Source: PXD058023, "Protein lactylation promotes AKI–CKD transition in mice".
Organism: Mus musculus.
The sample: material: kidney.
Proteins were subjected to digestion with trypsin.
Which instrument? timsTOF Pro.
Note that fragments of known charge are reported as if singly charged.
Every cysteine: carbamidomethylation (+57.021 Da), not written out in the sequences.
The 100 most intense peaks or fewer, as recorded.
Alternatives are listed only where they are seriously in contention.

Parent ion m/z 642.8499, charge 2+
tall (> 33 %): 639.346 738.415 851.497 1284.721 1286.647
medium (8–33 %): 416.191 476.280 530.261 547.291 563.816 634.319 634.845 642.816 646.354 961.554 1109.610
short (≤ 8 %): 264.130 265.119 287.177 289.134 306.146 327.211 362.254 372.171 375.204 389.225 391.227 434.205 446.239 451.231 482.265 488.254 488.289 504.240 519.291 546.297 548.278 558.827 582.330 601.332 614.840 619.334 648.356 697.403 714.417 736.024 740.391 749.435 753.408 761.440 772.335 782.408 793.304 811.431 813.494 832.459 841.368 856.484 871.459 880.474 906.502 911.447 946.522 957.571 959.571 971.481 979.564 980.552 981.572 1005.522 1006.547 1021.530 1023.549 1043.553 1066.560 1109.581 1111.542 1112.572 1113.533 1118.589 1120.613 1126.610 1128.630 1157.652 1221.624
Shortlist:
  GTFQIVYK[+86.0368]SR - 90%
Modified residues: hydroxyisobutyrylation on K8
Chemical formula: C59H93N15O17
Monoisotopic mass: 1283.6874 Da
Error: -1.7 ppm
Bond coverage: 7 of 9
From protein: THUMP domain-containing protein 1 (Thumpd1, Q99J36)
Residues: 194-203
Organism: Mus musculus
Residues whose order the peaks leave open: G1-T2, S9-R10
Fragment ions: {"738.415": "y5", "639.346": "y4", "851.497": "y6", "961.554": "y7-18", "476.280": "y3", "547.291": "b5", "646.354": "b6", "563.816": "y8(2+)", "530.261": "b5-17", "1109.610": "y8-17", "416.191": "b4-18", "1023.549": "b8", "434.205": "b4", "519.291": "a5", "979.564": "y7", "1005.522": "b8-18", "306.146": "b3", "488.289": "int FQIV", "1126.610": "y8"}